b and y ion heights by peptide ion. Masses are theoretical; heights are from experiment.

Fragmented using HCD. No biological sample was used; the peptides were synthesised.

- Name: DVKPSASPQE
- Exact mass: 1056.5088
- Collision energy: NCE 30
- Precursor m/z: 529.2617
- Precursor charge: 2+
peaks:
1. 148.060 420 "y1"
2. 215.103 140 "b2"
3. 276.119 260 "y2"
4. 373.172 849 "y3"
5. 598.320 230 "b6"
6. 685.352 999 "b7"
7. 715.326 280 "y7"
8. 843.421 250 "y8"
9. 910.463 250 "b9"
$$$$

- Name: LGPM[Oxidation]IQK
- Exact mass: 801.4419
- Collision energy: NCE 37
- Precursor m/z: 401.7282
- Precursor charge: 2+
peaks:
1. 147.113 999 "y1"
2. 171.113 584 "b2"
3. 268.166 154 "b3"
4. 275.171 922 "y2"
5. 316.675 968 "y5++"
6. 345.186 123 "y6++"
7. 388.255 876 "y3"
8. 415.201 676 "b4"
9. 535.291 569 "y4"
10. 632.344 461 "y5"
11. 689.365 753 "y6"
$$$$

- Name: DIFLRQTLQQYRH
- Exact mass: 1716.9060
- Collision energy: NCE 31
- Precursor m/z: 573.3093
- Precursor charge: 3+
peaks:
1. 156.077 60 "y1"
2. 229.118 170 "b2"
3. 302.154 10 "y4++"
4. 312.178 20 "y2"
5. 366.183 20 "y5++"
6. 376.187 40 "b3"
7. 422.725 10 "y6++"
8. 437.743 40 "b7++"
9. 475.241 80 "y3"
10. 603.300 170 "y4"
11. 615.329 100 "y9++"
12. 645.372 20 "b5"
13. 671.871 240 "y10++"
14. 731.358 230 "y5"
15. 745.405 999 "y11++"
16. 773.430 30 "b6"
17. 781.926 60 "b12++"
18. 844.442 30 "y6"
19. 874.478 80 "b7"
20. 945.490 10 "y7"
21. 987.562 50 "b8"
22. 1115.621 10 "b9"
$$$$

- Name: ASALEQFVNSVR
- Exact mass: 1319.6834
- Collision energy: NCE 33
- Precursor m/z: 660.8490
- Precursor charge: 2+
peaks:
1. 159.076 125 "b2"
2. 175.119 219 "y1"
3. 230.114 291 "b3"
4. 274.187 73 "y2"
5. 343.198 166 "b4"
6. 361.219 146 "y3"
7. 425.233 21 "y7++"
8. 472.240 94 "b5"
9. 475.262 468 "y4"
10. 489.754 10 "y8++"
11. 574.331 552 "y5"
12. 600.299 42 "b6"
13. 721.399 833 "y6"
14. 747.367 42 "b7"
15. 849.458 874 "y7"
16. 960.479 125 "b9"
17. 978.500 999 "y8"
18. 1091.584 219 "y9"
19. 1162.621 83 "y10"
$$$$

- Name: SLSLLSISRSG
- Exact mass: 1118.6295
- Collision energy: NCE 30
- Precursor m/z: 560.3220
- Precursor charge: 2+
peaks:
1. 163.071 20 "y2"
2. 201.123 440 "b2"
3. 288.155 260 "b3"
4. 319.172 60 "y3"
5. 360.206 20 "y7++"
6. 401.239 110 "b4"
7. 406.204 210 "y4"
8. 514.324 30 "b5"
9. 519.289 230 "y5"
10. 601.356 10 "b6"
11. 606.321 999 "y6"
12. 719.405 649 "y7"
13. 832.489 150 "y8"
14. 919.521 519 "y9"
15. 957.573 20 "b9"
$$$$